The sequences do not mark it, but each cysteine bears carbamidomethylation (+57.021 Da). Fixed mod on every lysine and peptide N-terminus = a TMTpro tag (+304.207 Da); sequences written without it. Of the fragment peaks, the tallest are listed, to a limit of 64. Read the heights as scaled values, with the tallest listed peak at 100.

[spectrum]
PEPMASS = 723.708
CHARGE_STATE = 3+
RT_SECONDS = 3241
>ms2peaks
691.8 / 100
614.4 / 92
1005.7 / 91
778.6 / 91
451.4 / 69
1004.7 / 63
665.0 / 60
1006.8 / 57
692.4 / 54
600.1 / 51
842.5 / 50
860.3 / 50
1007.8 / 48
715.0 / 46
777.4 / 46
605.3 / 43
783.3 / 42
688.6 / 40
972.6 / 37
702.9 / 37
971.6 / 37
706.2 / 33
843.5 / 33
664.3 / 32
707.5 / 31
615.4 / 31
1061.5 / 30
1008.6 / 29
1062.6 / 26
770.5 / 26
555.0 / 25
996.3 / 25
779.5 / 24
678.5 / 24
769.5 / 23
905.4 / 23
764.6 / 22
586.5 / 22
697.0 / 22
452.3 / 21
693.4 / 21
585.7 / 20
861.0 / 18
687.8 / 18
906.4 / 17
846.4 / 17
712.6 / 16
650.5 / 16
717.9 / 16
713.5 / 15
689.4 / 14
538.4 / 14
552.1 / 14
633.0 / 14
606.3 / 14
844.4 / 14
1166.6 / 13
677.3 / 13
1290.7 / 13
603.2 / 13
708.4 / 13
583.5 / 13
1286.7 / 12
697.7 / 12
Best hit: GQDGDQVGHEDLYK [0.99]
Formula: C81[13C]14H147N21[15N]4O32
Share of listed intensity explained: 42%
Backbone bonds with an ion: 9 of 13
Protein's organism: Rattus norvegicus
Neutral mass: 2168.102 Da
Annotated peaks: 451.4 y1, 452.3 y1 M+1, 583.5 y7++, 600.1 b9++, 605.3 b3, 606.3 b3 M+1, 614.4 y2, 615.4 y2 M+1, 633.0 y8++, 664.3 b10++, 697.0 y9++, 717.9 precursor-H2O+++, 769.5 b12-H2O++, 777.4 b5, 778.6 b12++, 783.3 y11++, 842.5 y4, 843.5 y4 M+1, 860.3 b13++, 905.4 b6, 906.4 b6 M+1, 971.6 y5, 1061.5 b8

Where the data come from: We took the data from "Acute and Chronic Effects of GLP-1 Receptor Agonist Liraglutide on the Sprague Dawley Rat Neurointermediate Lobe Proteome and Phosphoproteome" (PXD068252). The sample was obtained from Rattus norvegicus. Conditions of this sample: material: neurointermediate lobe of pituitary; strain: Sprague Dawley; fraction: 10. Enzyme: trypsin. The peptide ions were fragmented by CID; the mass spectrometer was Orbitrap Fusion Lumos. Fragment masses are of low resolution, good to about 0.5 m/z.